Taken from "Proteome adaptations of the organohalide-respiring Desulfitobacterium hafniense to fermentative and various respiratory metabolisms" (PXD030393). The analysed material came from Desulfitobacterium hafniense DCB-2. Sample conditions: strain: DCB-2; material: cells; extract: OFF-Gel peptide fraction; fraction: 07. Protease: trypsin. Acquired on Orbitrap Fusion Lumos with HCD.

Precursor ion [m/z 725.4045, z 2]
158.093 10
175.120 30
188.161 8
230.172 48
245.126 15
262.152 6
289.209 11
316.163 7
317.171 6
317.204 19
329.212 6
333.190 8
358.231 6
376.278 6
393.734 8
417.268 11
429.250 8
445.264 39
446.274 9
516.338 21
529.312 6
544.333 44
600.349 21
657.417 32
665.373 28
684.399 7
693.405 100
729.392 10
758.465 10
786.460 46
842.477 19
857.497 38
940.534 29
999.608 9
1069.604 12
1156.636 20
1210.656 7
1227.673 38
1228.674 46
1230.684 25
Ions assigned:
- 175.12: y1 +R
- 262.15: y2 +S
- 333.19: y3 +A
- 446.27: y4 +I
- 317.20: b1 +(tmt)-S
- 445.26: b2 +Q
- 544.33: b3 +V
- 657.42: b4 +L
- 786.46: b5 +E
- 857.50: b6 +A
- 158.09: y1-NH3
- 245.13: y2-NH3
- 316.16: y3-NH3
- 429.25: y4-NH3
- 529.31: y5-CH4SO
- 600.35: y6-CH4SO
- 729.39: y7-CH4SO
- 842.48: y8-CH4SO
- 1069.60: y10-CH4SO
- 940.53: b7-CH4SO
- 289.21: a1
- 417.27: a2
- 516.34: a3
- 758.47: a5
- 693.41: p-CH4SO++
- 230.17: cleaved tag
Possible peptides:
* (tmt)-SQVLEAM(ox)IASR (99%)
Chemical formula: C58[13C]4H109N16[15N]O20S | Monoisotopic mass: 1448.7860 Da | Precursor error: +5.8 ppm | Share of listed intensity explained: 74% | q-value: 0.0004 | Protein: peptidylprolyl isomerase (Dhaf_0132, B8FZB8) | Measured neutral mass: 1448.794 Da